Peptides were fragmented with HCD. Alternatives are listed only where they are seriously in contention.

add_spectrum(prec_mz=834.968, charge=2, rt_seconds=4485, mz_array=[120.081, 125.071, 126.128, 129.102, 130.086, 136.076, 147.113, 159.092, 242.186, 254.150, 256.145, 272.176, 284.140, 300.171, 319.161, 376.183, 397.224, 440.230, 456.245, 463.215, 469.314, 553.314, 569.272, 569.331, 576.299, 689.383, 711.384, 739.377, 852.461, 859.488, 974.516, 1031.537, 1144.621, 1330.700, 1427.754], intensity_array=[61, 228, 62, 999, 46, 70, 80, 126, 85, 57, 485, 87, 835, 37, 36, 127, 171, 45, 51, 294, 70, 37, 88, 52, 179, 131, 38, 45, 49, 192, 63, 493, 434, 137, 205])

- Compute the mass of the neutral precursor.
  Neutral mass = 2 × (m/z − 1.00728) = 1667.921 Da.

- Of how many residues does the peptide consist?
  Peptide length = 16 residues.

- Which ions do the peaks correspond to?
  147.113 → y1
319.161 → y3
376.183 → y4
463.215 → y5
576.299 → y6
689.383 → y7
859.488 → y9
974.516 → y10
1031.537 → y11
1144.621 → y12
1330.700 → y13
1427.754 → y14
242.186 → b2
129.102 → y1-H2O
130.086 → y1-NH3
256.145 → int. PW-CO
272.176 → int. WL-CO
284.140 → int. PW
300.171 → int. WL
397.224 → int. PWL
569.272 → int. PWLGD
159.092 → imm W

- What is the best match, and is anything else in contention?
  LKPWLGDGLLLSGGDK (99%)